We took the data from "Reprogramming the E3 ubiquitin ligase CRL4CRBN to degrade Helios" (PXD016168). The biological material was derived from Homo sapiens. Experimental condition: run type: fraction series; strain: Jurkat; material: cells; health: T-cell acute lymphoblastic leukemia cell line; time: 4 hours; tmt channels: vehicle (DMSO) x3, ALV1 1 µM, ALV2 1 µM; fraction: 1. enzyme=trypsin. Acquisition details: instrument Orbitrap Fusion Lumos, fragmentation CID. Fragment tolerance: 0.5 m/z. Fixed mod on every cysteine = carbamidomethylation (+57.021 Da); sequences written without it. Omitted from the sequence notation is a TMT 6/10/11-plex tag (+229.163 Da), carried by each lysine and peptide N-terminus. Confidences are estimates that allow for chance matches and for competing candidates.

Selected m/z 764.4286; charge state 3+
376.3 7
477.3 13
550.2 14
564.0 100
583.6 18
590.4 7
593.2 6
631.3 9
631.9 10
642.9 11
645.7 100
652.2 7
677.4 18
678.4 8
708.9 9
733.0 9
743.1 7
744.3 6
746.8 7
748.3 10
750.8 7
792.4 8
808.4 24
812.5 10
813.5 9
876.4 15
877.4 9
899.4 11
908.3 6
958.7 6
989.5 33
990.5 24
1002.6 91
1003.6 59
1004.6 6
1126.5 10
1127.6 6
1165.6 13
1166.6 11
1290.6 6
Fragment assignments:
- 376.3: y1
- 477.3: y2
- 590.4: y3
- 677.4: y4
- 792.4: y5
- 1002.6: y7
- 1165.6: y8
- 583.6: y8++
- 652.2: y9++
- 708.9: y10++
- 876.4: b6
- 989.5: b7
- 1126.5: b8
- 564.0: b8++
- 645.7: b9++
- 958.7: b15++
- 642.9: y9-H2O++
- 899.4: b14-H2O++ or b14-NH3++
- 678.4: y4 M+1
- 877.4: b6 M+1
- 990.5: b7 M+1
- 1003.6: y7 M+1
- 1127.6: b8 M+1
- 1166.6: y8 M+1
Putative peptide: YGPLSELHYPIDSLTK (99%)
Chemical formula: C101[13C]8H169N21[15N]2O30
Precursor mass error: +1.1 ppm
Intensity explained: 80%
Bonds covered: 9 of 15
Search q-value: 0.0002
Stretches of unproven order: Y1-E6, P10-I11